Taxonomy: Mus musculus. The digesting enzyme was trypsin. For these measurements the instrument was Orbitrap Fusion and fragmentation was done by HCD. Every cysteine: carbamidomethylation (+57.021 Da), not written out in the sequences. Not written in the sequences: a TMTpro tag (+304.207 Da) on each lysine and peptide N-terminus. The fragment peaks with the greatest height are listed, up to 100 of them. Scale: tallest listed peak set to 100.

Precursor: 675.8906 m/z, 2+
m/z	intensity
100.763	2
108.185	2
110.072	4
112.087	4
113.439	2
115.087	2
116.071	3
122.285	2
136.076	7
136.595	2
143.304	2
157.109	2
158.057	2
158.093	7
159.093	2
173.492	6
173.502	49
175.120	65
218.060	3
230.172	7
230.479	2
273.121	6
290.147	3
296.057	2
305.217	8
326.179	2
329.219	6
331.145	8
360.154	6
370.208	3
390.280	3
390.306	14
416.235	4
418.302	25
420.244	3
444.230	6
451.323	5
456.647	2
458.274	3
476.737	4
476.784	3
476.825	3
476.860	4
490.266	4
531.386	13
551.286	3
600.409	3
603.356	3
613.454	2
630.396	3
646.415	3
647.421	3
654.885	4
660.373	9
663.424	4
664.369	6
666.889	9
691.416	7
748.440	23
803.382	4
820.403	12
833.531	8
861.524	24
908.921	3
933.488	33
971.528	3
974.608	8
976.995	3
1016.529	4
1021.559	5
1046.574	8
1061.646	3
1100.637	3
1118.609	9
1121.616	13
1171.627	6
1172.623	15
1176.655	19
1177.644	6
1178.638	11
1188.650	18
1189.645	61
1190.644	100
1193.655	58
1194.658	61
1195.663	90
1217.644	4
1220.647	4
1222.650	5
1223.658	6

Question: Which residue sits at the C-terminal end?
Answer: It is arginine (R).

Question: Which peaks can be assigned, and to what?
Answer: 175.120 = y_1 | 290.147 = y_2 | 490.266 = y_4 | 603.356 = y_5 | 660.373 = y_6 | 820.403 = y_7 | 933.488 = y_8 | 418.302 = b_1 | 531.386 = b_2 | 691.416 = b_3 | 748.440 = b_4 | 861.524 = b_5 | 974.608 = b_6 | 1061.646 = b_7 | 157.109 = y_1-H2O | 158.093 = y_1-NH3 | 273.121 = y_2-NH3 | 360.154 = y_3-NH3 | 803.382 = y_7-NH3 | 390.306 = a_1 | 663.424 = a_3 | 833.531 = a_5 | 666.889 = p-H2O²⁺ | 331.145 = internal LCG | 444.230 = internal LCGL | 112.087 = immonium R-NH3 | 305.217 = tag ion

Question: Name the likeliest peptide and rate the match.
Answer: LLCGLLSDR (high)

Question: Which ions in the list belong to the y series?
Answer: y1, y2, y4, y5, y6, y7 and y8.

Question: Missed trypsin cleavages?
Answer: There are none.

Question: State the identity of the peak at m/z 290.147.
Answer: The peak at m/z 290.147 comes from y_2, that is, the last 2 residues (DR), charge 1+.